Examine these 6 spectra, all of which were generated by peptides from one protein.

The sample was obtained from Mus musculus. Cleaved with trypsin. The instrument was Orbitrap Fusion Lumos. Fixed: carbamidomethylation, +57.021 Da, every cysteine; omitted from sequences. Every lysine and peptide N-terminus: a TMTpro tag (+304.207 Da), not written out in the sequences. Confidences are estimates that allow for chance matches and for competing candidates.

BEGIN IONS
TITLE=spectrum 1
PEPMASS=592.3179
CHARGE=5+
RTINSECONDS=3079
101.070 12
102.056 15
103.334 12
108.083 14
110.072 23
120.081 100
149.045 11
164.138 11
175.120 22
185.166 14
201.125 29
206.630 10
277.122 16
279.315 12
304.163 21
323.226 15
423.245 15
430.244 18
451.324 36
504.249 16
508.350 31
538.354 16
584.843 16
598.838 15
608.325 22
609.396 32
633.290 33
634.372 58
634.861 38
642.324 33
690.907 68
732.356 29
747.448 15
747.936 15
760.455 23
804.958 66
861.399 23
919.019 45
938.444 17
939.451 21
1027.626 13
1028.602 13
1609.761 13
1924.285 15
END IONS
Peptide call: TSDHRPVVALIDIDIFEVEAEER
Conf.: 0.99
Labelled peaks: 175.12 (y1), 304.16 (y2), 504.25 (y4), 633.29 (y5), 732.36 (y6), 861.40 (y7), 608.33 (b3), 598.84 (b8(2+)), 634.37 (b9(2+)), 423.25 (b9(3+)), 690.91 (b10(2+)), 747.45 (b11(2+)), 804.96 (b12(2+)), 919.02 (b14(2+)), 277.12 (internal-FE), 102.06 (imm E), 110.07 (imm H), 120.08 (imm F)

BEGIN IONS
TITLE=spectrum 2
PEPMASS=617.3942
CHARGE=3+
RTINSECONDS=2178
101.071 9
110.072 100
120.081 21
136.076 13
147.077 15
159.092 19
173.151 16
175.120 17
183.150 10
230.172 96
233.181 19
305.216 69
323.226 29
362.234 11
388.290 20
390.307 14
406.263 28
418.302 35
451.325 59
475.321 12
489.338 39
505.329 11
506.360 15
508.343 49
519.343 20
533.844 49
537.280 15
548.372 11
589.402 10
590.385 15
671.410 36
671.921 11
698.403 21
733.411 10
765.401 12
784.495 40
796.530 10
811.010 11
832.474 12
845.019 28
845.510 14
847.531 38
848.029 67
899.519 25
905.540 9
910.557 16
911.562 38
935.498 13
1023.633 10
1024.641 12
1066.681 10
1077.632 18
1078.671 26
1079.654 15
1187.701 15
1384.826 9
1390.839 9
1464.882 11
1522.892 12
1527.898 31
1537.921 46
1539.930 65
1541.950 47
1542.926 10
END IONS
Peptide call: TLKDLYGK
Conf.: 0.99
Labelled peaks: 451.33 (y1), 508.34 (y2), 671.41 (y3), 784.50 (y4), 899.52 (y5), 406.26 (b1), 519.34 (b2), 1066.68 (b4), 533.84 (b4(2+)), 590.39 (b5(2+)), 671.92 (b6(2+)), 136.08 (imm Y), 305.22 (tag ion)

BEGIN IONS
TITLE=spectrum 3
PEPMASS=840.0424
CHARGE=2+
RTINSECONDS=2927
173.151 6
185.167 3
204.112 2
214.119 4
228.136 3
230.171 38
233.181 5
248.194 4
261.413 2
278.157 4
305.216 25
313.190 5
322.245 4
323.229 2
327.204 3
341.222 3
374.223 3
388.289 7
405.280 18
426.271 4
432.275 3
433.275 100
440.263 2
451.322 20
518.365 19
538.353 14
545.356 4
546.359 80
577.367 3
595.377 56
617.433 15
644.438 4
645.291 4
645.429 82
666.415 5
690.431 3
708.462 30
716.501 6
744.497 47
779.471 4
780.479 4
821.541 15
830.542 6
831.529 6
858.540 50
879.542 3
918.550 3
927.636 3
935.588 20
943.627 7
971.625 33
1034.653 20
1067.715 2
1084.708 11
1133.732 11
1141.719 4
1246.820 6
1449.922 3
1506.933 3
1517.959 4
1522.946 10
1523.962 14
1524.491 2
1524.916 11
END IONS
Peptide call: QIVVNLLGSK
Conf.: 0.99
Labelled peaks: 451.32 (y1), 538.35 (y2), 595.38 (y3), 708.46 (y4), 821.54 (y5), 935.59 (y6), 1034.65 (y7), 1133.73 (y8), 1246.82 (y9), 433.28 (b1), 546.36 (b2), 645.43 (b3), 744.50 (b4), 858.54 (b5), 971.63 (b6), 1084.71 (b7), 577.37 (y3-H2O), 405.28 (a1), 518.37 (a2), 617.43 (a3), 716.50 (a4), 830.54 (a5), 943.63 (a6), 831.53 (parent-NH3(2+)), 214.12 (internal-VN), 228.14 (internal-NL), 313.19 (internal-VVN), 327.20 (internal-VNL), 341.22 (internal-NLL), 426.27 (internal-IVVN), 305.22 (tag ion)

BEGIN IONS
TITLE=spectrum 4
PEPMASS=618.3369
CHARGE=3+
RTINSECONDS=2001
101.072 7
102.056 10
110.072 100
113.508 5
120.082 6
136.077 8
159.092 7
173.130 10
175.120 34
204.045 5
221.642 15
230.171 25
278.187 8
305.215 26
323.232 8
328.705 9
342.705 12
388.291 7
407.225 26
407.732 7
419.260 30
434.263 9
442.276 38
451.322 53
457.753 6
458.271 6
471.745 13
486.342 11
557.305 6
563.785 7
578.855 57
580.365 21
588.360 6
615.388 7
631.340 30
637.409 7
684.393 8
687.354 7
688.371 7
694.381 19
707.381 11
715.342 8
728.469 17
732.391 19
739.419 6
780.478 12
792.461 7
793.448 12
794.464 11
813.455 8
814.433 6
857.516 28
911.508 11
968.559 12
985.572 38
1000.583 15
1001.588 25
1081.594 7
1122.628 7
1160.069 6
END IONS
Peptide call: HLEEEMSLEK
Conf.: 0.90
Labelled peaks: 451.32 (y1), 580.37 (y2), 780.48 (y4), 911.51 (y5), 442.28 (b1), 221.64 (b1(2+)), 278.19 (b2(2+)), 684.39 (b3), 342.71 (b3(2+)), 813.46 (b4), 407.23 (b4(2+)), 471.75 (b5(2+)), 102.06 (imm E), 110.07 (imm H), 305.22 (tag ion)

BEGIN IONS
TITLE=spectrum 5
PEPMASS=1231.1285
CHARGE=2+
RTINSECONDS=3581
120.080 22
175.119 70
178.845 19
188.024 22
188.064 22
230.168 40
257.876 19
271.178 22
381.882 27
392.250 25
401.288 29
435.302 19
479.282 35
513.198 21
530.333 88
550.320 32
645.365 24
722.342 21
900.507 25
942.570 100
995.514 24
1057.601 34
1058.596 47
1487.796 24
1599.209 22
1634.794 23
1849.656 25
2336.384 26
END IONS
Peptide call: SSAQESTFFDDALIDELLR
Conf.: 0.99
Labelled peaks: 175.12 (y1), 401.29 (y3), 530.33 (y4), 645.37 (y5), 942.57 (y8), 1057.60 (y9), 392.25 (b1), 479.28 (b2), 550.32 (b3), 995.51 (b7), 271.18 (y2-NH3), 120.08 (imm F)

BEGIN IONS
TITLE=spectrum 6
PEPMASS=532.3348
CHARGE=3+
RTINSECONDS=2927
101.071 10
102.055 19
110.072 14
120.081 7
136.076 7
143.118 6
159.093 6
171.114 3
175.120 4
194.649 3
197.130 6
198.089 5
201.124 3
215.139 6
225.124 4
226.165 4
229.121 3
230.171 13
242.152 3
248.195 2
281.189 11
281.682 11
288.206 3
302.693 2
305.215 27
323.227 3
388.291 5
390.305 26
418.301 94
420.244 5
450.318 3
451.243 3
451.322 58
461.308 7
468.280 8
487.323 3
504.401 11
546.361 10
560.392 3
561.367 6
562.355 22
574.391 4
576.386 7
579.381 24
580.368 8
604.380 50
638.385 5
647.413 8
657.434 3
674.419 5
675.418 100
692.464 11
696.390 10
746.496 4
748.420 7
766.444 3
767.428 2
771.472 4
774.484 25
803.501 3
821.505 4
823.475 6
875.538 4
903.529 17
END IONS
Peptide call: LWAVELQK
Conf.: 0.99
Labelled peaks: 451.32 (y1), 226.17 (y1(2+)), 579.38 (y2), 692.46 (y3), 821.51 (y4), 418.30 (b1), 604.38 (b2), 675.42 (b3), 774.48 (b4), 903.53 (b5), 561.37 (y2-H2O), 562.36 (y2-NH3), 281.68 (y2-NH3(2+)), 803.50 (y4-H2O), 390.31 (a1), 576.39 (a2), 746.50 (a4), 875.54 (a5), 143.12 (internal-AV-CO), 171.11 (internal-AV), 201.12 (internal-VE-CO), 229.12 (internal-VE), 242.15 (internal-LQ), 101.07 (imm Q), 102.06 (imm E), 159.09 (imm W), 305.22 (tag ion)

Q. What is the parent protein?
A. Synaptojanin-1 (Synj1, Q8CHC4).